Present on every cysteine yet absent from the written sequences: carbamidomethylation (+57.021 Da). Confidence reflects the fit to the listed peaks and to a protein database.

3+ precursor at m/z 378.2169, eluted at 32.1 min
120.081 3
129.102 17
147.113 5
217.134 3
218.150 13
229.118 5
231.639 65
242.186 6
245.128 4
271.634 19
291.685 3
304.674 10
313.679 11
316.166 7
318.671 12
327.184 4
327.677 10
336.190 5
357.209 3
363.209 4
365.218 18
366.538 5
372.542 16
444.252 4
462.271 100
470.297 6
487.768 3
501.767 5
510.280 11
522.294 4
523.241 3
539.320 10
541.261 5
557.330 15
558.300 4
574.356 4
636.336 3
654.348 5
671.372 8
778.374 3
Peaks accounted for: y4 (462.271), y4^2 (231.639), y3 (365.218), y1-18 (129.102), p-17^3 (372.542), b5 (557.330), y2 (218.150), y9^2 (510.280), b5-18 (539.320), b6-17^2 (327.677), b6 (671.372), int(PFA) (316.166), b4 (470.297), b2 (242.186), y1 (147.113), b6^2 (336.190), b6-17 (654.348), int(ID) (229.118), y9-17^2 (501.767), int(PF) (245.128), b6-18^2 (327.184), immonium F (120.081), int(PF-28) (217.134), y7 (778.374)
First choice: LKIDSNPFAK
ID confidence: firm, 99%
Modified residues: none | Backbone bonds with an ion: 9 of 9 | Order not fixed by the main ion series: none

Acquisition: The sample: run type: standard. Tandem mass spectra were obtained by HCD. The sample consists of synthetic peptides.